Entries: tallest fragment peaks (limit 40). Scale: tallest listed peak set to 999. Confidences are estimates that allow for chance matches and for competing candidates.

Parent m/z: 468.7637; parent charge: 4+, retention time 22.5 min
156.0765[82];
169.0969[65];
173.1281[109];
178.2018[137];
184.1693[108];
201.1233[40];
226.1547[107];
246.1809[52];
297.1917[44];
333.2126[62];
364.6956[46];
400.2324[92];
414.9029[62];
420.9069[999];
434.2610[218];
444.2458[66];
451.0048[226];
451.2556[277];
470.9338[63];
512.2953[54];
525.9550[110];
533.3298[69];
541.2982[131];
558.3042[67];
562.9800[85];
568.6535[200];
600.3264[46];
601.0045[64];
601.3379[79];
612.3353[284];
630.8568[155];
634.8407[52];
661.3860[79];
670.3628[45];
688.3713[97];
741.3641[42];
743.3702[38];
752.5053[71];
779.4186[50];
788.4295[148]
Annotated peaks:
- b2, 169.10
- int. SI-CO, 173.13
- int. SI, 201.12
- int. PK, 226.15
- y2, 246.18
- b3, 297.19
- y3, 333.21
- y11 3+, 420.91
- y4, 434.26
- int. KSID, 444.25
- y16 4+, 451.00
- y9-NH3 2+, 451.26
- y14 3+, 525.96
- y5, 533.33
- int. PKSID, 541.30
- y15 3+, 568.65
- int. WREK, 600.33
- y16 3+, 601.00
- y16 3+ isotope, 601.34
- b6, 612.34
- y11 2+, 630.86
- b11 2+, 634.84
- y7, 661.39
- b12 2+, 670.36
- y12 2+, 688.37
- y14-H2O 2+, 779.42
- y14 2+, 788.43
Sequences that fit:
1) APKSIDWREKGAVTSVK: confident
Modifications: none
Elemental formula: C83H138N24O25
Theoretical neutral mass: 1871.0265 Da
Explained intensity: 80%
Protein: Granulins domain-containing protein (LOC112296134, A9TQW9)
Residues: 133-149
Protein's organism: Physcomitrium patens
Order not shown by the fragments: S4-I5, W7-K10, V16-K17

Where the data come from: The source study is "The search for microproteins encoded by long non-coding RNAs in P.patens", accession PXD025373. Taxonomy: Physcomitrium patens. Sample details: material: gametophore; extract: endogenous peptides. The experiment did not involve protease digestion of the sample. Instrument: Q Exactive HF (fragmentation by HCD).